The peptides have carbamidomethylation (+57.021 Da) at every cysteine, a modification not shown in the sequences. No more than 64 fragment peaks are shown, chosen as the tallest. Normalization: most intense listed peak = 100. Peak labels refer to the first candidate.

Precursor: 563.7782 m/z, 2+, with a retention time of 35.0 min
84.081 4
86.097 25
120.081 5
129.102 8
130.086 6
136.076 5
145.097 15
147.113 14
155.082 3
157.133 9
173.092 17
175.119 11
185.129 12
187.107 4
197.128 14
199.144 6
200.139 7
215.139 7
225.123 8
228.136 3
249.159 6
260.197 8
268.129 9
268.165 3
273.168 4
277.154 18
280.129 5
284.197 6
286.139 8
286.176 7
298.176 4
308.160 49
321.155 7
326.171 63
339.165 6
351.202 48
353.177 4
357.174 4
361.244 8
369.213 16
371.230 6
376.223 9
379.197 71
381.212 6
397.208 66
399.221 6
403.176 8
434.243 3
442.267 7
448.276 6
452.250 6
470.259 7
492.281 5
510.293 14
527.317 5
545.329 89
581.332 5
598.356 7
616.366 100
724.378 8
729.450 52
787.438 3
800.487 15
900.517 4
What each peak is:
175.119 y1
724.378 y6
403.176 b3
120.081 imm F
Shortlist:
* MRDPFSAFR	0.40
* something else	0.60
Measured neutral mass: 1125.542 Da

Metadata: Sample: Psylliodes chrysocephalus. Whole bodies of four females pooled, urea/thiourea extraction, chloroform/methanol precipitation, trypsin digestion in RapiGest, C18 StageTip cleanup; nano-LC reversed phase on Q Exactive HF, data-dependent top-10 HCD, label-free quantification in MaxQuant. Conditions of this sample: material: whole body, adult females (pool of 4). Cleaved with trypsin. Fragmentation technique: HCD.